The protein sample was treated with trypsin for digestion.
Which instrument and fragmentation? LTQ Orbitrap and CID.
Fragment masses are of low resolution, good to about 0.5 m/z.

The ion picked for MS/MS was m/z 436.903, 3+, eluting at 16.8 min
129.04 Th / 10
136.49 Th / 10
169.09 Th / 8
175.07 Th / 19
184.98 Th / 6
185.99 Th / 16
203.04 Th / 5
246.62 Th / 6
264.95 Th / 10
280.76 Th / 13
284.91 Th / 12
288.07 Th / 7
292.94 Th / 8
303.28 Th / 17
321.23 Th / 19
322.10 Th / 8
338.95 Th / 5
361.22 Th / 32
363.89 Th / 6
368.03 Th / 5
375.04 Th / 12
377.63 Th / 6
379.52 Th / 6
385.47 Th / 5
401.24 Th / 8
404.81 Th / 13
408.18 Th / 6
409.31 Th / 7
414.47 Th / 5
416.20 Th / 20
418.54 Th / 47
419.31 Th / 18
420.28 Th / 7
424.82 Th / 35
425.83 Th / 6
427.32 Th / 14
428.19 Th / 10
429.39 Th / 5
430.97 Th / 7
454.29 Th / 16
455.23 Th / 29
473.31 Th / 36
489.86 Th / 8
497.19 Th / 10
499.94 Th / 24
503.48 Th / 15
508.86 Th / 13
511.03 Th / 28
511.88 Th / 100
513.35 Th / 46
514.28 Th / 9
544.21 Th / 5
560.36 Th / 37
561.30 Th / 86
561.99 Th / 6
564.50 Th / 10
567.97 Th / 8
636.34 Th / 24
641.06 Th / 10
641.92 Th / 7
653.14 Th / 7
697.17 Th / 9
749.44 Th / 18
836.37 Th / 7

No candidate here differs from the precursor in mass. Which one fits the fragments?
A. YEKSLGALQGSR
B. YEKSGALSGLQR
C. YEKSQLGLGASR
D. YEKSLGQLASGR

Option B, YEKSGALSGLQR.

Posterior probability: 99%
Ion assignments: 175.07 -> y1; 280.76 -> y5^2+; 303.28 -> y2; 401.24 -> y8^2+; 416.20 -> y3; 418.54 -> b8^2+; 455.23 -> y4-H2O; 473.31 -> y4; 499.94 -> y10-H2O^2+; 508.86 -> y10^2+; 560.36 -> y5; 564.50 -> y11-H2O^2+; 567.97 -> b11^2+; 636.34 -> b6; 749.44 -> b7; 836.37 -> b8